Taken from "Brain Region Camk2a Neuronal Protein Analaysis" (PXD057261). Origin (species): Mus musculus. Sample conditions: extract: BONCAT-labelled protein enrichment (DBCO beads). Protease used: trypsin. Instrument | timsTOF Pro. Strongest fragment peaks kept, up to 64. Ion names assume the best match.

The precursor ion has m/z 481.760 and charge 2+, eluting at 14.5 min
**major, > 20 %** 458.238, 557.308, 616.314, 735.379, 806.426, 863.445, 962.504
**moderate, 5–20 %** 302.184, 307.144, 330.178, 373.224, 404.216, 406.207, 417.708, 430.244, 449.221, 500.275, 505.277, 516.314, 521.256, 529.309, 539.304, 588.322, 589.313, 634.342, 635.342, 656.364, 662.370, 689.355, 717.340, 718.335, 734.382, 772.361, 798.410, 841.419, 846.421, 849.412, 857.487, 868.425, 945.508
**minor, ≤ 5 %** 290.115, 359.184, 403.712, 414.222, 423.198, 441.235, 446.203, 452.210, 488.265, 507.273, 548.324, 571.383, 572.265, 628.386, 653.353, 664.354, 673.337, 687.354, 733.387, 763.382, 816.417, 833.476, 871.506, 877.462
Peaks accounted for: 290.115 -> y2-NH3+; 307.144 -> y2+; 330.178 -> int(FT(-18.01)V); 403.712 -> y7++; 406.207 -> y3+; 430.244 -> a5+; 458.238 -> b5+; 505.277 -> y4+; 529.309 -> a6+; 539.304 -> b6-H2O+; 557.308 -> b6+; 588.322 -> y5+; 656.364 -> b7+; 735.379 -> y6+; 798.410 -> b8-H2O+; 806.426 -> y7+; 816.417 -> b8+; 846.421 -> y8-NH3+; 863.445 -> y8+; 962.504 -> p+
Top candidate: VGAFT(-18.01)VVC(+57.02)K
Chance of being right: 90%
Modifications: dehydration on T5 and carbamidomethylation on C8; Species: Mus musculus; Observed mass: 961.505 Da